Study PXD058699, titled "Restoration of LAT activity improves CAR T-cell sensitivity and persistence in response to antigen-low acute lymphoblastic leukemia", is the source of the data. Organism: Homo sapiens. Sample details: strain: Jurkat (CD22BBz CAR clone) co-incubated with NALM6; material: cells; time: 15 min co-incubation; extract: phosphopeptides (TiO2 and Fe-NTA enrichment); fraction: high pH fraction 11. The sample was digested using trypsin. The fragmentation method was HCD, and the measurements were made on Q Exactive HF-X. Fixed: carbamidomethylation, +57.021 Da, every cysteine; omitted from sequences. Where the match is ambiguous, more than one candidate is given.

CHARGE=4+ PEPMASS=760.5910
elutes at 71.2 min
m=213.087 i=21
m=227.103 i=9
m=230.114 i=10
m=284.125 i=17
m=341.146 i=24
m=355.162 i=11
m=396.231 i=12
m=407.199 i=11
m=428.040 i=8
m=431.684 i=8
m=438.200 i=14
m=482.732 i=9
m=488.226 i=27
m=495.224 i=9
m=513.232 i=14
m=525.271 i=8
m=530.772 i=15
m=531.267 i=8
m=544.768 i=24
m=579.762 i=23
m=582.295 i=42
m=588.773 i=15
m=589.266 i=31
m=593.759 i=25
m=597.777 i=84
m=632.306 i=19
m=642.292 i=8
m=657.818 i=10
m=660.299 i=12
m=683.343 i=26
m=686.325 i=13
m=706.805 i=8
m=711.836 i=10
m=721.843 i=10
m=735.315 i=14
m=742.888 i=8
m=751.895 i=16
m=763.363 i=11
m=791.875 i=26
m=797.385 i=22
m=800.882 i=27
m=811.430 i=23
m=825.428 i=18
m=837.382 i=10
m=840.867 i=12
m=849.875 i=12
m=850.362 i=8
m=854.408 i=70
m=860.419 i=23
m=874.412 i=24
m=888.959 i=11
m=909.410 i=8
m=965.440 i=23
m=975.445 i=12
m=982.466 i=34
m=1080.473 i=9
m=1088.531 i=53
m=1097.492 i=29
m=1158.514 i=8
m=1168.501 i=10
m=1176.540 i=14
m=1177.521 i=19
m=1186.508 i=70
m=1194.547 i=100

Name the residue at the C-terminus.
R (arginine).

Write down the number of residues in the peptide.
Peptide length = 27 residues.

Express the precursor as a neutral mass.
Subtract 1.00728 from the m/z and multiply the result by 4: 3038.335 Da.

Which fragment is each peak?
396.231 = y_3 +NTR(+6); 525.271 = y_4 +E; 582.295 = y_5 +G; 683.343 = y_6 +T; 797.385 = y_7 +N; 854.408 = y_8 +G; 982.466 = y_9 +Q; 1097.492 = y_10 +D; 1194.547 = y_11 +P; 597.777 = y_11^2; 407.199 = b_3 +R(+6)ED; 1186.508 = b_9; 593.759 = b_9^2; 706.805 = b_11^2 +PE; 735.315 = b_12^2 +G; 849.875 = b_15^2 +ATG; 837.382 = y_8-NH3; 965.440 = y_9-NH3; 482.732 = y_9-H2O^2; 1080.473 = y_10-NH3; 1176.540 = y_11-H2O; 1177.521 = y_11-NH3; 588.773 = y_11-H2O^2; 589.266 = y_11-NH3^2; 431.684 = b_7-H3PO4^2; 975.445 = b_8-H3PO4; 488.226 = b_8-H3PO4^2; 1088.531 = b_9-H3PO4; 1168.501 = b_9-H2O; 544.768 = b_9-H3PO4^2; 657.818 = b_11-H3PO4^2; 686.325 = b_12-H3PO4^2; 721.843 = b_13-H3PO4^2; 800.882 = b_15-H3PO4^2; 840.867 = b_15-H2O^2; 874.412 = b_16-H3PO4^2; 1158.514 = a_9; 213.087 = int. PD; 227.103 = int. PE; 230.114 = int. GAT; 284.125 = int. PEG; 341.146 = int. PDQ; 355.162 = int. PEGA; 513.232 = int. PEGATG

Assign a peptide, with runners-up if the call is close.
R(+6)EDS(ph)R(+6)GS(ph)LIPEGATGFPDQGNTGENTR(+6)
Match probability: 99%
Competing matches: n/a

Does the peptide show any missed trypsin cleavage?
Count: 0.